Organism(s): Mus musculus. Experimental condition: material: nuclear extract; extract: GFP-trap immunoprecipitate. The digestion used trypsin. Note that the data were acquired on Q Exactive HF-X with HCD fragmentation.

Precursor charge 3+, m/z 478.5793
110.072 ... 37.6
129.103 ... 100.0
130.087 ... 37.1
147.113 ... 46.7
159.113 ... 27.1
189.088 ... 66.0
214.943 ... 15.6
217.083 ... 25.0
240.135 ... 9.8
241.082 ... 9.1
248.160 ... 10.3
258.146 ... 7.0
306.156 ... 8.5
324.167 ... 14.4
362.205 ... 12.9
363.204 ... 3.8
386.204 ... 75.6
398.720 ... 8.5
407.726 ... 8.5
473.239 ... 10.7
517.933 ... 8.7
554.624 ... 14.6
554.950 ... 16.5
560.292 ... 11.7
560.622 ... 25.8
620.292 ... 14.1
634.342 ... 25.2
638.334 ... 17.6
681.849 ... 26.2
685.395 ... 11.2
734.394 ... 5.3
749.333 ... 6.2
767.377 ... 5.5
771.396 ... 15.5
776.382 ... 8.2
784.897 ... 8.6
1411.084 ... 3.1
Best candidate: ASLREKEEESQK (confidence 0.99)
Mods: none | Chemical formula: C58H100N18O24 | Theoretical neutral mass: 1432.7158 Da | Error: +0.2 ppm | Matched intensity: 40% | Bonds covered: 6 of 11 | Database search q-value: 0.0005 | Source protein: Uveal autoantigen with coiled-coil domains and ankyrin repeats (Uaca, Q8CGB3) | Protein positions: 1187-1198 | Taxon: Mus musculus | Precursor neutral mass: 1432.716 Da
Ion assignments:
110.072 ... 37.6 <n/a>
129.103 ... 100.0 <y1-H2O>
130.087 ... 37.1 <y1-NH3>
147.113 ... 46.7 <y1>
159.113 ... 27.1 <n/a>
189.088 ... 66.0 <n/a>
214.943 ... 15.6 <n/a>
217.083 ... 25.0 <n/a>
240.135 ... 9.8 <n/a>
241.082 ... 9.1 <n/a>
248.160 ... 10.3 <n/a>
258.146 ... 7.0 <y2-NH3>
306.156 ... 8.5 <n/a>
324.167 ... 14.4 <n/a>
362.205 ... 12.9 <y3>
363.204 ... 3.8 <n/a>
386.204 ... 75.6 <n/a>
398.720 ... 8.5 <b7-H2O^2>
407.726 ... 8.5 <b7^2>
473.239 ... 10.7 <y4-H2O>
517.933 ... 8.7 <n/a>
554.624 ... 14.6 <n/a>
554.950 ... 16.5 <n/a>
560.292 ... 11.7 <n/a>
560.622 ... 25.8 <n/a>
620.292 ... 14.1 <y5>
634.342 ... 25.2 <n/a>
638.334 ... 17.6 <y10^2>
681.849 ... 26.2 <y11^2>
685.395 ... 11.2 <b6>
734.394 ... 5.3 <n/a>
749.333 ... 6.2 <y6>
767.377 ... 5.5 <n/a>
771.396 ... 15.5 <n/a>
776.382 ... 8.2 <n/a>
784.897 ... 8.6 <n/a>
1411.084 ... 3.1 <n/a>